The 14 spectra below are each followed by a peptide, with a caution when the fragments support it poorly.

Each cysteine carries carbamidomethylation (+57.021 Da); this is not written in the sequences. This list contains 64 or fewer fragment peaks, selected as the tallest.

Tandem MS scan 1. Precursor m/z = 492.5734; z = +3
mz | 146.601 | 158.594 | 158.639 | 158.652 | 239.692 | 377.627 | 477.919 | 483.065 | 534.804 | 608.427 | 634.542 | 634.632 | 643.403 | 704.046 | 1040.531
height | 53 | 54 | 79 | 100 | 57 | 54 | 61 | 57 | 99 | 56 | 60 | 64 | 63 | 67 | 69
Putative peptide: RSHTGEKPFECK
Confidence: toss-up, 60%
Alternative assignments: none
Precursor neutral mass: 1474.698 Da
Identified fragments: b9 at 1040.53

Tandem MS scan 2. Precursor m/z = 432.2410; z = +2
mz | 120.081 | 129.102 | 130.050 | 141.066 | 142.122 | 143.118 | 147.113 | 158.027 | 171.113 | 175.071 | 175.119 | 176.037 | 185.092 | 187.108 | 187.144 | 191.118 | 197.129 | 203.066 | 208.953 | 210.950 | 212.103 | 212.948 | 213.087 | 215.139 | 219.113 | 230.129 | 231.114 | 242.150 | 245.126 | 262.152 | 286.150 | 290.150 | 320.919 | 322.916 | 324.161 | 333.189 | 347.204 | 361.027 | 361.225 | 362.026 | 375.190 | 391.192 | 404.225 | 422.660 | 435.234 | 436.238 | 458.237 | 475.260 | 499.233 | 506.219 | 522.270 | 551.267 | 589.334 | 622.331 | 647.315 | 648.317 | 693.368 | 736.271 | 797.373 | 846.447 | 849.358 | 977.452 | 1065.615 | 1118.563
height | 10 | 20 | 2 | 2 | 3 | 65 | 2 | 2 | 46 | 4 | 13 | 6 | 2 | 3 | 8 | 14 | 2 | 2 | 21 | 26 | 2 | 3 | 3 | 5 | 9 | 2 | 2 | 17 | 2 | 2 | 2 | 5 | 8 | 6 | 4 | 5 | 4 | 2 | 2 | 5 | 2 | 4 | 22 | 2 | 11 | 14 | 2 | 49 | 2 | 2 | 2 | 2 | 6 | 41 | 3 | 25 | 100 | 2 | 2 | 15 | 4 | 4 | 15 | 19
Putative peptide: AVAFAAASR
Confidence: near certain, 99%
Alternative assignments: none
Bonds covered: 7 of 8; From protein: Macoilin (MACO1, Q8N5G2); Precursor neutral mass: 862.467 Da; Residues the ladder does not order: A1-V2
Identified fragments: imm F at 120.08, a2 at 143.12, b2 at 171.11, y1 at 175.12, int. AF-CO at 191.12, int. AF at 219.11, b3 at 242.15, y2-NH3 at 245.13, y2 at 262.15, int. AFA at 290.15, y3 at 333.19, y4 at 404.23, y5-NH3 at 458.24, y5 at 475.26, y6 at 622.33, y7 at 693.37

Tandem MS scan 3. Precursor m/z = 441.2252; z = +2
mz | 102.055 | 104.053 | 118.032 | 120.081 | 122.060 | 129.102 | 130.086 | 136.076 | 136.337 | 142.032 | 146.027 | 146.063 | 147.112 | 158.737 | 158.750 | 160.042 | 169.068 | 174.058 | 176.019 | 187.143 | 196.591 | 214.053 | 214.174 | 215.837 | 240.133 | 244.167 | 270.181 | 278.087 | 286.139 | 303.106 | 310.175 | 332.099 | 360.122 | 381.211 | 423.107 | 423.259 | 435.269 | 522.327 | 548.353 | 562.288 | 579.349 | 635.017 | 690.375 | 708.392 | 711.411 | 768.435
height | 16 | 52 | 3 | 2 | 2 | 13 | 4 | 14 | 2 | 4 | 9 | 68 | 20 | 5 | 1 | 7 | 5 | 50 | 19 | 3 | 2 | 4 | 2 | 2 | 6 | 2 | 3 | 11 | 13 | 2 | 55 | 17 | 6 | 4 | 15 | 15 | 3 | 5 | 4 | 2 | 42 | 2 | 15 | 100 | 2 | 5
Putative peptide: (+42.01)-MEGVLYK
Confidence: near certain, 99%
Alternative assignments: none
Bonds covered: 6 of 6; Precursor neutral mass: 880.436 Da; Residues the ladder does not order: none
Identified fragments: imm E at 102.06, imm M at 104.05, y1-H2O at 129.10, y1-NH3 at 130.09, imm Y at 136.08, a1 at 146.06, y1 at 147.11, b1 at 174.06, int. GVL at 270.18, int. EGV at 286.14, y2 at 310.18, b3 at 360.12, y3 at 423.26, y4 at 522.33, y5 at 579.35, y6-H2O at 690.38, y6 at 708.39

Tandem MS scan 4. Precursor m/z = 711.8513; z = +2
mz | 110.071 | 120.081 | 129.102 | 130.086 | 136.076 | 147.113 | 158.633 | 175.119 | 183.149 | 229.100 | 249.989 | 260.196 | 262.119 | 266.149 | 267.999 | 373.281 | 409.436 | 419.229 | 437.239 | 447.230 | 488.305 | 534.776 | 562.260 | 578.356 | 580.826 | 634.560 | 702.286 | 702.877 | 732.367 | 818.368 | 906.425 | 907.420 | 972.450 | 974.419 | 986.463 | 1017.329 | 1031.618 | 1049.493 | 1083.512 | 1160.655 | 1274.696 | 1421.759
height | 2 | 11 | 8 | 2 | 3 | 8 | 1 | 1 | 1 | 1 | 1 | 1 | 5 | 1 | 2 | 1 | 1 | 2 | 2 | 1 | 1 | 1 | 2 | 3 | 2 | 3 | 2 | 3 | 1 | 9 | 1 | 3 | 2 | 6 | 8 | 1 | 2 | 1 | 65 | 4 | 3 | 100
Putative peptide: EPLPPAPAENEMK
Confidence: very likely, 90%
Alternative assignments: none
Bonds covered: 4 of 12; From protein: Rho guanine nucleotide exchange factor 10 (ARHGEF10, O15013); Precursor neutral mass: 1421.688 Da; Residues the ladder does not order: E1-L3, P5-A6, P7-M12
Identified fragments: y1-H2O at 129.10, y1-NH3 at 130.09, y1 at 147.11, int. PPA at 266.15, b4-H2O at 419.23, b4 at 437.24, y7 at 818.37, y9 at 986.46, y10 at 1083.51

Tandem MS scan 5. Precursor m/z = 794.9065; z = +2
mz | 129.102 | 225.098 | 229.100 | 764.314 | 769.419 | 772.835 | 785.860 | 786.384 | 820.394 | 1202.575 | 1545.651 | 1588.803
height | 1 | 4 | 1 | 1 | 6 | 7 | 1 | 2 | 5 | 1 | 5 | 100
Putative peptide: REPGAPPDPETPAVR
Confidence: toss-up, 60%
Alternative assignments: none
Precursor neutral mass: 1587.798 Da
Identified fragments: y7 at 769.42, precursor-NH3^2 at 786.38, b8 at 820.39, precursor at 1588.80

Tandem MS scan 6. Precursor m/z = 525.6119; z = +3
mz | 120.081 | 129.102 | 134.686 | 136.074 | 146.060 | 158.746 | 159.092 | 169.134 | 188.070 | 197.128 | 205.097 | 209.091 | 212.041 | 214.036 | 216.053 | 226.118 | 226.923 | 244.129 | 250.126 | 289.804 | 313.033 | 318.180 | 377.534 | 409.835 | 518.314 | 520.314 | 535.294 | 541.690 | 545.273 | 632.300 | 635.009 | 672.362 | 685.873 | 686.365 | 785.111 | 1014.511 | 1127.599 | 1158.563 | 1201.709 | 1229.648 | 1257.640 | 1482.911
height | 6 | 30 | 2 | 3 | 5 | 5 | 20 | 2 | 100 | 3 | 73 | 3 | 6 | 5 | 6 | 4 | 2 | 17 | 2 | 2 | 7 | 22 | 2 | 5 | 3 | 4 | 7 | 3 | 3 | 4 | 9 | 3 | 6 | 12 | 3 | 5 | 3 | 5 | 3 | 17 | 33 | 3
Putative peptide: KDPGFSKVDSPVLW
Confidence: very likely, 90%
Alternative assignments: none
Bonds covered: 6 of 13; From protein: Oxysterol-binding protein-related protein 6 (OSBPL6, Q9BZF3); Precursor neutral mass: 1573.814 Da; Residues the ladder does not order: K1-D2, P3-F5, K7-P11
Identified fragments: imm F at 120.08, imm W at 159.09, int. PV-CO at 169.13, int. PV at 197.13, y1 at 205.10, b2-H2O at 226.12, b2 at 244.13, y2 at 318.18, b5 at 545.27, b6 at 632.30, b13^2 at 685.87, b11 at 1158.56, a12 at 1229.65, b12 at 1257.64

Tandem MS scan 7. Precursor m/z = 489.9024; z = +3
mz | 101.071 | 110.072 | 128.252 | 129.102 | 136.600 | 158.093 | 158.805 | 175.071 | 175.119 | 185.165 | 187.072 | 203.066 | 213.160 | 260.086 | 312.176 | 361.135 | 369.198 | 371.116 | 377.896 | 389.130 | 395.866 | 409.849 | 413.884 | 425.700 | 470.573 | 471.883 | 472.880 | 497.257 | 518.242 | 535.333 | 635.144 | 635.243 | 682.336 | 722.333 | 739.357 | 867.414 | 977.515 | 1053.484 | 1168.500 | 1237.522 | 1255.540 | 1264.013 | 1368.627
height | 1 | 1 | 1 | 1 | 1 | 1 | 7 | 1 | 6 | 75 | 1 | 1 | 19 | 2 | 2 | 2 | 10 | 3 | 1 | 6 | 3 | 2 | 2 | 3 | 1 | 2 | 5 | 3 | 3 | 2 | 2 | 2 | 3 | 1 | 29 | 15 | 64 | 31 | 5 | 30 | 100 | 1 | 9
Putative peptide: VISDGEQGGQQGHR
Confidence: near certain, 99%
Alternative assignments: none
Bonds covered: 11 of 13; From protein: Solute carrier family 38 member 10 (SLC38A10, Q9HBR0); Precursor neutral mass: 1466.685 Da; Residues the ladder does not order: G5-E6, G9-Q10
Identified fragments: imm Q at 101.07, imm H at 110.07, y1-NH3 at 158.09, int. SD-CO at 175.07, y1 at 175.12, a2 at 185.17, int. GE at 187.07, int. SD at 203.07, b2 at 213.16, int. SDG at 260.09, y2 at 312.18, y3 at 369.20, int. SDGE at 389.13, y8-NH3^2 at 425.70, y4 at 497.26, y10-H2O^2 at 518.24, y6 at 682.34, y7-NH3 at 722.33, y7 at 739.36, y8 at 867.41, y10 at 1053.48, y11 at 1168.50, y12-H2O at 1237.52, y12 at 1255.54, y13 at 1368.63

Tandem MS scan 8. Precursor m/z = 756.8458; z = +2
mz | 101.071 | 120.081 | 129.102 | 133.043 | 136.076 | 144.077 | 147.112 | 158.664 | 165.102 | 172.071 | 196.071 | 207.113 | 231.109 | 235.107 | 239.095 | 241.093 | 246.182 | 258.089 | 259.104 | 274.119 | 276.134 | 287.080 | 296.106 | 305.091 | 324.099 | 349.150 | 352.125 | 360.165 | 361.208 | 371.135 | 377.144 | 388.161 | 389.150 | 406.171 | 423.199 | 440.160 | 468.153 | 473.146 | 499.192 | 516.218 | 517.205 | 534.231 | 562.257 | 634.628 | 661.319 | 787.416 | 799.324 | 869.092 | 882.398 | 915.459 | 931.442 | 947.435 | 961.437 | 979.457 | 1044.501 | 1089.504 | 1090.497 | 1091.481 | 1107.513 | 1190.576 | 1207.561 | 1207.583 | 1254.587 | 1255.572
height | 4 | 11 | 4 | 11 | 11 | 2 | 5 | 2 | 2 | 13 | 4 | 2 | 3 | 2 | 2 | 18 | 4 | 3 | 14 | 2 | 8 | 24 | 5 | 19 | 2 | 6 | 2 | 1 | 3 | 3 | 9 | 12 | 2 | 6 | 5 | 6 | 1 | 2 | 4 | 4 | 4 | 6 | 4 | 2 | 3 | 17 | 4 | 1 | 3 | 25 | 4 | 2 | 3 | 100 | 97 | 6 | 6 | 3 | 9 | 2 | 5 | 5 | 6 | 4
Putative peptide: NGSFQPTNEM(+15.99)MLK
Confidence: toss-up, 50%
Alternative assignments: NGSFQPTNEMM(+15.99)LK, toss-up, 45%
Localization is not certain.
From protein: Acyl-CoA-binding domain-containing protein 5 (ACBD5, Q5T8D3); Precursor neutral mass: 1511.677 Da
Identified fragments for the leading candidate: imm Q at 101.07, imm F at 120.08, y1-H2O at 129.10, a2 at 144.08, y1 at 147.11, b2 at 172.07, int. SF-CO at 207.11, a3 at 231.11, int. SF at 235.11, b3-H2O at 241.09, b3 at 259.10, int. FQ at 276.13, b4-H2O at 388.16, b4-NH3 at 389.15, b4 at 406.17, b5-H2O at 516.22, b5-NH3 at 517.21, b5 at 534.23, y7 at 882.40, y8-CH4SO at 915.46, y8-H2O at 961.44, y8 at 979.46, y9-H2O at 1089.50, y9-NH3 at 1090.50, y9 at 1107.51, y10 at 1254.59

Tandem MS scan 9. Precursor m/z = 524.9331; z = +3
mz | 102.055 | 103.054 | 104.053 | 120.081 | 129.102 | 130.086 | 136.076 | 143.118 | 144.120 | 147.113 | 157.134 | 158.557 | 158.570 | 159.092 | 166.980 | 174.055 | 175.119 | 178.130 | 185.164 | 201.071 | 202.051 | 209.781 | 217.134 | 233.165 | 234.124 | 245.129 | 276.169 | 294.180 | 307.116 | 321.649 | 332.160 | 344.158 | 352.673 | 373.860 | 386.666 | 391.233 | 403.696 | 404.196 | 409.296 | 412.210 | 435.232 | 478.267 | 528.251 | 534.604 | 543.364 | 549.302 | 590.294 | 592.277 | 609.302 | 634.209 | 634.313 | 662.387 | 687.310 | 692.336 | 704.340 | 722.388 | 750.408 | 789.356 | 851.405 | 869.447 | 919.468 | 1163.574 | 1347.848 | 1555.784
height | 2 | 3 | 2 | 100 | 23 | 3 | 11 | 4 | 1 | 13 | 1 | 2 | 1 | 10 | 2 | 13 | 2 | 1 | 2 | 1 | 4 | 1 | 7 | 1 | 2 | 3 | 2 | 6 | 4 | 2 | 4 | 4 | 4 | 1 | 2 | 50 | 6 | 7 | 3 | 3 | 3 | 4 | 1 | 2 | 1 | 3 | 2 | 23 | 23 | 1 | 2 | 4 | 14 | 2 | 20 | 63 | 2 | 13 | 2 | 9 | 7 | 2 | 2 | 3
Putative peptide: HNKKVDFQDTNAR
Confidence: toss-up, 60%
Alternative assignments: none
Precursor neutral mass: 1571.777 Da
Identified fragments: imm F at 120.08, y1 at 175.12, y6-NH3^2 at 344.16, y6^2 at 352.67, b7^2 at 435.23, y6-NH3 at 687.31, y6 at 704.34, b6 at 722.39, y7 at 851.41, b7 at 869.45

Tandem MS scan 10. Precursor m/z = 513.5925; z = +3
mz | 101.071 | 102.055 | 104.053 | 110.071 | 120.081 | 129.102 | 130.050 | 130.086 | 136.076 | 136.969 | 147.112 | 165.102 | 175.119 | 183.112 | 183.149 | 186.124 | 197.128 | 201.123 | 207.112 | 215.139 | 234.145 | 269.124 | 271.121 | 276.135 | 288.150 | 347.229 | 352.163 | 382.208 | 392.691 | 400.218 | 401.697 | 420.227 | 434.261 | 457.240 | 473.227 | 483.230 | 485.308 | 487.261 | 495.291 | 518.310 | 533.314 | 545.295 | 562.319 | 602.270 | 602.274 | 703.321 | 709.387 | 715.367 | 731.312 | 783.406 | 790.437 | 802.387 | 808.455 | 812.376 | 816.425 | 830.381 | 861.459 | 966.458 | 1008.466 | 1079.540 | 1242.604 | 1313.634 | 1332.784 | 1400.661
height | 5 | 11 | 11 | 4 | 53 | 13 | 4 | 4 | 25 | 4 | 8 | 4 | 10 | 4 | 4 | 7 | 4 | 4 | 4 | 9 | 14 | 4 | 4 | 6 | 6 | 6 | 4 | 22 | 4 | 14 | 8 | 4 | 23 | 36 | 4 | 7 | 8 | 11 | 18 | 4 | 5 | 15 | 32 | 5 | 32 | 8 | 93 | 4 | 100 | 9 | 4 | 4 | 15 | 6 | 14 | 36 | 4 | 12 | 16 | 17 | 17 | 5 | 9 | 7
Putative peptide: MRQGEEVFQSLSK
Confidence: near certain, 99%
Alternative assignments: none
Bonds covered: 10 of 12; From protein: Stalled ribosome sensor GCN1 (GCN1, Q92616); Precursor neutral mass: 1537.756 Da; Residues the ladder does not order: M1-R2, Q3-G4
Identified fragments: imm Q at 101.07, imm E at 102.06, imm M at 104.05, imm F at 120.08, y1-H2O at 129.10, y1-NH3 at 130.09, y1 at 147.11, int. SL-H2O at 183.11, int. SL at 201.12, y2 at 234.15, b2-NH3 at 271.12, int. FQ at 276.14, b2 at 288.15, y3 at 347.23, y4 at 434.26, b4 at 473.23, y5-NH3 at 545.30, y5 at 562.32, b5 at 602.27, a6 at 703.32, y6 at 709.39, b6 at 731.31, y7-H2O at 790.44, a7 at 802.39, y7 at 808.46, b7-H2O at 812.38, b7 at 830.38

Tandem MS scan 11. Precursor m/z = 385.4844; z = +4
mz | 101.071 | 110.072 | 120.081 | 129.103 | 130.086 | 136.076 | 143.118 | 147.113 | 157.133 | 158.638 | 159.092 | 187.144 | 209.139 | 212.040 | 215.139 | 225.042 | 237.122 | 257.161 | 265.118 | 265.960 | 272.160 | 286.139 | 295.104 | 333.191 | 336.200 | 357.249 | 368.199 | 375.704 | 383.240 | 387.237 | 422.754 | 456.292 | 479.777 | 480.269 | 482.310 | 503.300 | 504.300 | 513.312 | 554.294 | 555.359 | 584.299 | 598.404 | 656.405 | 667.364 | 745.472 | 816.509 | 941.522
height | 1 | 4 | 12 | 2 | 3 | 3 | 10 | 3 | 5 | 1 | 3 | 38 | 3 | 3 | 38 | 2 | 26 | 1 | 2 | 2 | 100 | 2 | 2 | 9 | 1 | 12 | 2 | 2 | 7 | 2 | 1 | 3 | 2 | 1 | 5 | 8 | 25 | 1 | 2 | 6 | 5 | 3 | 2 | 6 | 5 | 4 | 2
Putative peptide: RKLDLFANVVHVK
Confidence: very likely, 90%
Alternative assignments: none
Bonds covered: 7 of 12; From protein: Isocitrate dehydrogenase [NAD] subunit beta, mitochondrial (IDH3B, O43837); Precursor neutral mass: 1537.908 Da; Residues the ladder does not order: R1-D4, L5-F6, H11-V12
Identified fragments: imm H at 110.07, imm F at 120.08, y1-H2O at 129.10, y1-NH3 at 130.09, y1 at 147.11, b4^2 at 257.16, y3 at 383.24, b6^2 at 387.24, b7^2 at 422.75, b8^2 at 479.78, y4 at 482.31, b4 at 513.31, b8-NH3 at 941.52

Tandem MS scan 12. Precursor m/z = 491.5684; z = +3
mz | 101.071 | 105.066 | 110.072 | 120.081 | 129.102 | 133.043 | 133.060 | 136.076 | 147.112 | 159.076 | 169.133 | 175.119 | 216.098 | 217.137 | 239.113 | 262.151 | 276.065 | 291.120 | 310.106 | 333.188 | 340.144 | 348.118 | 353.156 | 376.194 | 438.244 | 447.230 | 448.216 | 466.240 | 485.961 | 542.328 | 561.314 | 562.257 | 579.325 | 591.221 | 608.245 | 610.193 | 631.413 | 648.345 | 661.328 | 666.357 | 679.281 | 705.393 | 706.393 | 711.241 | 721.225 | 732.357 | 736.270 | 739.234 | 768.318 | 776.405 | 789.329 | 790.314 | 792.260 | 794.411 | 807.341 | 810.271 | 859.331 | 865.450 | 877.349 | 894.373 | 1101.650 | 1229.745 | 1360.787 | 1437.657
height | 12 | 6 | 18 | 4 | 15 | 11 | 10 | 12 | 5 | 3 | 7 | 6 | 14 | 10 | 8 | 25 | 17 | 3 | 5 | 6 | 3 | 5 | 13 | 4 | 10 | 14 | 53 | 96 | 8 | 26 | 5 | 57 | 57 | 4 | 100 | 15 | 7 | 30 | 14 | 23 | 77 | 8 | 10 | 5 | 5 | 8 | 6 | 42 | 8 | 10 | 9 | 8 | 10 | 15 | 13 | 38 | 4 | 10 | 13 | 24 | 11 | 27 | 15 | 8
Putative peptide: HTNLLSQACGESR
Confidence: near certain, 99%
Alternative assignments: none
Bonds covered: 10 of 12; From protein: Probable E3 ubiquitin-protein ligase HERC1 (HERC1, Q15751); Precursor neutral mass: 1471.683 Da; Residues the ladder does not order: H1-T2, G10-E11
Identified fragments: imm Q at 101.07, imm H at 110.07, imm C(cam) at 133.04, y1 at 175.12, y4-NH3^2 at 216.10, b2 at 239.11, y2 at 262.15, y6^2 at 340.14, b3 at 353.16, a4 at 438.24, y4 at 448.22, b4 at 466.24, b5-H2O at 561.31, b5 at 579.33, y5-NH3 at 591.22, y5 at 608.25, b6-H2O at 648.35, b6 at 666.36, y6 at 679.28, b7-H2O at 776.41, y7-H2O at 789.33, y7-NH3 at 790.31, b7 at 794.41, y7 at 807.34, b8 at 865.45, y8-NH3 at 877.35, y8 at 894.37

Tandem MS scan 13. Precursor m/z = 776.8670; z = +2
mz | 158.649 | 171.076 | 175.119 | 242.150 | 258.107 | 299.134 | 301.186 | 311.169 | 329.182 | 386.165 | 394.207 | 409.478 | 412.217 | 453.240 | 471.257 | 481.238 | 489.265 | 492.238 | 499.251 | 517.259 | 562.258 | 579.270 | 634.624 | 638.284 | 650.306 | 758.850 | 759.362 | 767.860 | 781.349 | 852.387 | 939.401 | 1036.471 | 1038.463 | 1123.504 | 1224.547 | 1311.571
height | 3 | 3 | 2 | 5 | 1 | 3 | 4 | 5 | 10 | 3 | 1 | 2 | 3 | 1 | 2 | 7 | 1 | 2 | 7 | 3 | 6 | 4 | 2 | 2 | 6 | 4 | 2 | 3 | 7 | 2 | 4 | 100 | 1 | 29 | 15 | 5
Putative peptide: AGLSTSPSAMASTSER
Confidence: near certain, 99%
Alternative assignments: none
Bonds covered: 10 of 15; From protein: Probable E3 ubiquitin-protein ligase HERC1 (HERC1, Q15751); Precursor neutral mass: 1551.719 Da; Residues the ladder does not order: A1-L3, P7-S8, T13-E15
Identified fragments: y1 at 175.12, b3 at 242.15, a4 at 301.19, b4-H2O at 311.17, b4 at 329.18, b5-H2O at 412.22, a6 at 489.27, y4 at 492.24, b6-H2O at 499.25, b6 at 517.26, y11^2 at 562.26, y5 at 579.27, y6 at 650.31, precursor-H2O^2 at 767.86, y7 at 781.35, y8 at 852.39, y10 at 1036.47, y11 at 1123.50, y12 at 1224.55, y13 at 1311.57

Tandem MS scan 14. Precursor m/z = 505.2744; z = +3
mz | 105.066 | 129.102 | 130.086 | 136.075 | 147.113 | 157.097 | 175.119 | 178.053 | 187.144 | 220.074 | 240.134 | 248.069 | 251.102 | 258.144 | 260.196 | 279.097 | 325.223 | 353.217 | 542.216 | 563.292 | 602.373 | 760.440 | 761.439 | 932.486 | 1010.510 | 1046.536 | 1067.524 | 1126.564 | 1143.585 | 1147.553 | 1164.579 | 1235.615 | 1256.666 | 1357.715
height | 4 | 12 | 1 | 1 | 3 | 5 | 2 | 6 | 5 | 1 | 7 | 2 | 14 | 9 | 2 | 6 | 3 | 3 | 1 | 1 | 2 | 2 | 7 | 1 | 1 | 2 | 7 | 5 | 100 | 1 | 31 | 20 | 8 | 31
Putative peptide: GVTIPNSGADTLGRR
Confidence: near certain, 99%
Alternative assignments: none
Bonds covered: 8 of 14; From protein: Probable E3 ubiquitin-protein ligase HERC1 (HERC1, Q15751); Precursor neutral mass: 1512.801 Da; Residues the ladder does not order: G1-V2, S7-D10, T11-L12, G13-R14
Identified fragments: a2 at 129.10, b2 at 157.10, y1 at 175.12, b3-H2O at 240.13, b3 at 258.14, b4-H2O at 353.22, int. PNSGAD at 542.22, y11-H2O^2 at 563.29, y5 at 602.37, y9 at 932.49, y10 at 1046.54, b12 at 1126.56, y11 at 1143.59, y12 at 1256.67, y13 at 1357.72

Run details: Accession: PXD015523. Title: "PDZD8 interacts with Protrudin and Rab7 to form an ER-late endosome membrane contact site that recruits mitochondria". Sample from Homo sapiens. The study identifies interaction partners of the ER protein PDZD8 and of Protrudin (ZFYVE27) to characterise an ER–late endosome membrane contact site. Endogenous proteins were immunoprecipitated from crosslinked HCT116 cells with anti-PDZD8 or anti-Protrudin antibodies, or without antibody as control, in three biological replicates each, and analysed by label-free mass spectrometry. DSP-crosslinked HCT116 lysates; antibody pull-down on protein G magnetic beads, on-column trypsin digestion, C18 StageTips; 50 cm PepMap column, 140 min gradient, Q Exactive Plus, data-dependent top-10 HCD; MaxQuant/Andromeda peak lists. The proteins had been digested by trypsin. What were the spectra measured on? Q Exactive Plus. Multiply charged fragments may be listed at their singly charged m/z, since the data were charge-deconvoluted.